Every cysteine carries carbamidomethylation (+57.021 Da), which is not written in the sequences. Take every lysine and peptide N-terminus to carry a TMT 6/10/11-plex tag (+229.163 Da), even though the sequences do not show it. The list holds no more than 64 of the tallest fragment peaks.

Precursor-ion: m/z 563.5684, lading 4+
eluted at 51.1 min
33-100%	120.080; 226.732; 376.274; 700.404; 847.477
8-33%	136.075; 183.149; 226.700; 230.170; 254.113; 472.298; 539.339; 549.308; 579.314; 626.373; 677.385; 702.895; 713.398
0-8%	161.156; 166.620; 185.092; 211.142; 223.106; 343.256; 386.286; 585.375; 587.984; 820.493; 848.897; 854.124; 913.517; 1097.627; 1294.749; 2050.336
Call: LEIDFPPLPSSISSYK, probability 0.99
Mods: only the fixed ones
Theoretical neutral mass: 2250.2553 Da
Share of listed intensity explained: 75%
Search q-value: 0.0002
Fragment assignments: 376.27 -> y1 +K | 539.34 -> y2 +Y | 626.37 -> y3 +S | 713.40 -> y4 +S | 913.52 -> y6 +SI | 1097.63 -> y8 +PS | 549.31 -> y8²⁺ | 702.90 -> y11²⁺ +PPL | 343.26 -> b1 +L | 472.30 -> b2 +E | 585.38 -> b3 +I | 700.40 -> b4 +D | 847.48 -> b5 +F | 183.15 -> int. PL-CO | 185.09 -> int. PS | 211.14 -> int. PL | 579.31 -> int. PPLPSS | 120.08 -> Imm-F | 136.08 -> Imm-Y | 230.17 -> whole tag

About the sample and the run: In terms of species, the sample is from Arabidopsis thaliana. Conditions of this sample: material: whole seedlings. Proteins were proteolysed with trypsin. MS instrument: Q Exactive | fragmentation: HCD.